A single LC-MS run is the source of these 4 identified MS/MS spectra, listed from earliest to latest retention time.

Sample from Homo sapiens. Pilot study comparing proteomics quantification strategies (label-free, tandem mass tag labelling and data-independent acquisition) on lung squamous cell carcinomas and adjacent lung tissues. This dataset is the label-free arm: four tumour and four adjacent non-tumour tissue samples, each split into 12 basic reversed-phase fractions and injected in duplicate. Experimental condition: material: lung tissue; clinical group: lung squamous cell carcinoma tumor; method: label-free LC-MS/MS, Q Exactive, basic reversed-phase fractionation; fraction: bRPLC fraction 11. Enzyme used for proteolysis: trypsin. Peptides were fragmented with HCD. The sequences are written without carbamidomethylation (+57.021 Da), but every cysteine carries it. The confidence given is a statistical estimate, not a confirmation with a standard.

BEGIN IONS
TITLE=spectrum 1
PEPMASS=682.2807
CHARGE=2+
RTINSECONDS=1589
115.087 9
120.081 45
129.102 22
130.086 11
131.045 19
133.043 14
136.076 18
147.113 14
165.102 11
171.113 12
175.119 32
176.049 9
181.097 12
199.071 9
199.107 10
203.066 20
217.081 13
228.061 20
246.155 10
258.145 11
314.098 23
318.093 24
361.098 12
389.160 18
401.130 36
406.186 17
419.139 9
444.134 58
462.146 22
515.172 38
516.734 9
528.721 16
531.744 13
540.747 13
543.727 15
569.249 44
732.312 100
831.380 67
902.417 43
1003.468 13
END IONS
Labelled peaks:
* 732.31 = y5
* 831.38 = y6
* 444.13 = b4-H2O
* 569.25 = y4
* 902.42 = y7
* 515.17 = b5-H2O
* 175.12 = y1
* 462.15 = b4
* 228.06 = b2-H2O
* 131.05 = b1
* 389.16 = y3-NH3
* 136.08 = imm. Y
* 406.19 = y3
* 133.04 = imm. C(cam)
* 1003.47 = y8
* 217.08 = DT internal
* 361.10 = b3
* 171.11 = AV internal
* 246.16 = y2
* 199.07 = DT-H2O internal
Top candidate: (+43.01)-SDDTAVYYCAR [0.99]

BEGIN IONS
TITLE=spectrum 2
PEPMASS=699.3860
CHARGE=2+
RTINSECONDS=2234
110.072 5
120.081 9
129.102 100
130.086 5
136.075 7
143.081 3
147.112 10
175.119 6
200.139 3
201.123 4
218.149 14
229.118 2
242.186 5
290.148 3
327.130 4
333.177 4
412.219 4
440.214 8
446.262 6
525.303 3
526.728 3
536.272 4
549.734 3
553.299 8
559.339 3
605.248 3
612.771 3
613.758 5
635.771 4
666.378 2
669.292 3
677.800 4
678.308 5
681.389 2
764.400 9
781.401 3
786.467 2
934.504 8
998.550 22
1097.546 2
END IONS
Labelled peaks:
* 129.10 = y1-H2O
* 998.55 = y9
* 218.15 = y2
* 147.11 = y1
* 440.21 = PDNL internal
* 553.30 = PDNLL internal
* 934.50 = b8-H2O
* 446.26 = y4
* 130.09 = y1-NH3
* 201.12 = y2-NH3
* 333.18 = y3
* 327.13 = PDN internal
* 559.34 = y5
* 200.14 = y2-H2O
* 786.47 = y7
* 666.38 = PDNLLL internal
Top candidate: (+43.01)-DIKPDNLLLDAK [0.99]

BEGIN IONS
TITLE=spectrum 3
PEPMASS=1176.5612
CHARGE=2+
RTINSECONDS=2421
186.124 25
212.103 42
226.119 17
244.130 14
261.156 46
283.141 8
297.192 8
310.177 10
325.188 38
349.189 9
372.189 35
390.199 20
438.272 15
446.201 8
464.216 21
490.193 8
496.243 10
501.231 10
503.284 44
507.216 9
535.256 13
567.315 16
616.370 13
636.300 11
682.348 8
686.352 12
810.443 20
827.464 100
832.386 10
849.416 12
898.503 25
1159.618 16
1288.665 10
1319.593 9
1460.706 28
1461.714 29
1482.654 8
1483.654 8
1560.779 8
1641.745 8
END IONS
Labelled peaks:
* 827.46 = y7
* 261.16 = y2
* 503.28 = y4
* 212.10 = PN internal
* 325.19 = PNI internal
* 372.19 = y3-H2O
* 1461.71 = y14 isotope
* 1460.71 = y14
* 186.12 = GK internal
* 898.50 = y8
* 390.20 = y3
* 810.44 = y7-NH3
* 1159.62 = y11
* 567.32 = PNILE internal
* 438.27 = PNIL internal
* 244.13 = y2-NH3
* 616.37 = y5
* 1288.67 = y12
* 507.22 = b4
* 283.14 = APN internal
* 490.19 = b4-NH3
Top candidate: (+43.01)-YGKDATNVGDEGGFAPNILENK [0.90]

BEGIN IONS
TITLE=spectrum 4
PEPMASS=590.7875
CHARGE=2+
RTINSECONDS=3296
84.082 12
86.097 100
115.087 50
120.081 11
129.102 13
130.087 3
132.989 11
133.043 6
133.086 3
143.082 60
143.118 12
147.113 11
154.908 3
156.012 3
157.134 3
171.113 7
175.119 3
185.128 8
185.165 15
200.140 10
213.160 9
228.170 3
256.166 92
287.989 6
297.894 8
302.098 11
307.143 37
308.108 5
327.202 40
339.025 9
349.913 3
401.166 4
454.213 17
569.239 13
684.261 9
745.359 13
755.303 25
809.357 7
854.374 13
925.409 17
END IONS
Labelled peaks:
* 86.10 = imm. L/I
* 256.17 = b2
* 143.08 = b1
* 115.09 = a1
* 327.20 = b3
* 307.14 = y2
* 755.30 = y6
* 454.21 = y3
* 925.41 = y8
* 854.37 = y7
* 129.10 = y1-H2O
* 569.24 = y4
* 143.12 = AV-CO internal
* 84.08 = imm. K-NH3
* 120.08 = imm. F
* 302.10 = ADD internal
* 147.11 = y1
* 684.26 = y5
* 185.13 = IA internal
* 171.11 = AV internal
* 133.04 = imm. C(cam)
* 308.11 = FC internal
* 401.17 = VADD internal
* 228.17 = a2
* 157.13 = IA-CO internal
* 130.09 = y1-NH3
Top candidate: (+43.01)-VIAVADDFCK [0.99]